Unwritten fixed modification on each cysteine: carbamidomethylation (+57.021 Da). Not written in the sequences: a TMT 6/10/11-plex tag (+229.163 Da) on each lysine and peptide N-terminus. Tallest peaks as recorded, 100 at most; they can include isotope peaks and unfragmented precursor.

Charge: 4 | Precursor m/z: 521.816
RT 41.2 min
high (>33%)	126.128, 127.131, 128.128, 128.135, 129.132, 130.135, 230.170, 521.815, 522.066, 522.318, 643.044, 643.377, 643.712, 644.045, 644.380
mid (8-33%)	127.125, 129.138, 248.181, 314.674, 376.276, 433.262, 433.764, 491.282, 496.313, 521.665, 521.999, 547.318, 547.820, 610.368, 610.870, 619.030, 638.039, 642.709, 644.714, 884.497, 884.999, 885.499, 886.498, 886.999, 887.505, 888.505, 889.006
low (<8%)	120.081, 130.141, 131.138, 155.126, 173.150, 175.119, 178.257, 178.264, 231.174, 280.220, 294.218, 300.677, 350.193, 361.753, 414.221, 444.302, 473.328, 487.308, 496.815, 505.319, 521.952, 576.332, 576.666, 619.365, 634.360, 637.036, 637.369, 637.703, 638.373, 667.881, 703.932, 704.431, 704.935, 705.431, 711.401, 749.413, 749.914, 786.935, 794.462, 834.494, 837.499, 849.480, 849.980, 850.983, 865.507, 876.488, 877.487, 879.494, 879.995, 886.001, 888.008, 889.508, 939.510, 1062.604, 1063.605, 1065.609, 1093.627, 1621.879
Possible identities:
  KYDLDKEEK | confident
Calculated monoisotopic mass: 2083.2336 Da
Intensity explained: 55%
Bonds covered: 7 of 8
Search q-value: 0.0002
Measured neutral mass: 2083.235 Da
Order not fixed by the main ion series: L4-D5
Ion assignments:
376.276: y1
505.319: y2
634.360: y3
496.313: y4^2
610.368: y6^2
667.881: y7^2
749.413: y8^2
294.218: b1^2
433.262: b3^2
1093.627: b5
547.318: b5^2
487.308: y2-18
521.815: prec^4
230.170: intact tag
126.128: tag reporter
127.125: tag reporter
127.131: tag reporter
128.128: tag reporter
128.135: tag reporter
129.132: tag reporter
129.138: tag reporter
130.135: tag reporter
130.141: tag reporter
131.138: tag reporter
231.174: intact tag iso1
433.764: b3^2 iso1
496.815: y4^2 iso1
522.066: prec^4 iso1
522.318: prec^4 iso2
547.820: b5^2 iso1
610.870: y6^2 iso1
749.914: y8^2 iso1

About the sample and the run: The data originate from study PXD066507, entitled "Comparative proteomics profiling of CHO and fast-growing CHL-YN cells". The sample was obtained from Cricetulus griseus. The protease here was trypsin. Instrument: Orbitrap Fusion Lumos; fragmentation: HCD.